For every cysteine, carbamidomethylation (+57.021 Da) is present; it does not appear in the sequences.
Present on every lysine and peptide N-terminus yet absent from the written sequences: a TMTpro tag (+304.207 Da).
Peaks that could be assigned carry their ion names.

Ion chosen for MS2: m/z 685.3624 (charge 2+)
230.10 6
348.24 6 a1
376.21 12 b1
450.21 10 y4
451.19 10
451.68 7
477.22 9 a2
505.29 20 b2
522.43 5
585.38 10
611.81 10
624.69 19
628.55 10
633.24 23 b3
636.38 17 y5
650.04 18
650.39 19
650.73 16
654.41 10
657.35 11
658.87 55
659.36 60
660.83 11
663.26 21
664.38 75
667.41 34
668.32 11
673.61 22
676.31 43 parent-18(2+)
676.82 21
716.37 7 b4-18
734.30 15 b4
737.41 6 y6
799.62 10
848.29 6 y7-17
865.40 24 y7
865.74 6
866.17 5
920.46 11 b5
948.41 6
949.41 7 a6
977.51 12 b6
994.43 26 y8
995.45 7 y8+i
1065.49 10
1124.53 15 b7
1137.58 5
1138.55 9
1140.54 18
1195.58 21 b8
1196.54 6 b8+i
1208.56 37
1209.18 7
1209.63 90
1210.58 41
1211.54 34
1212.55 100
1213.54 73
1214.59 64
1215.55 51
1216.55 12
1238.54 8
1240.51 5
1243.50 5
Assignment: AEQTWGFAR
Estimated confidence: 99%
PTMs: only the fixed ones
Formula: C56[13C]7H93N15[15N]2O17
Precursor mass error: -0.6 ppm
Bonds covered: 8 of 8
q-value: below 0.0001
Protein: Heme oxygenase (KY5_2267, A0A291Q719)

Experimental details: Sampled organism(s): Streptomyces formicae. The sample: material: whole-cell biomass; medium: SFM agar; time: 5 days growth. Peptides were produced with trypsin as the protease. The instrument in this experiment was Orbitrap Eclipse; ions were fragmented by CID. Fragment m/z values are accurate only to about 0.5.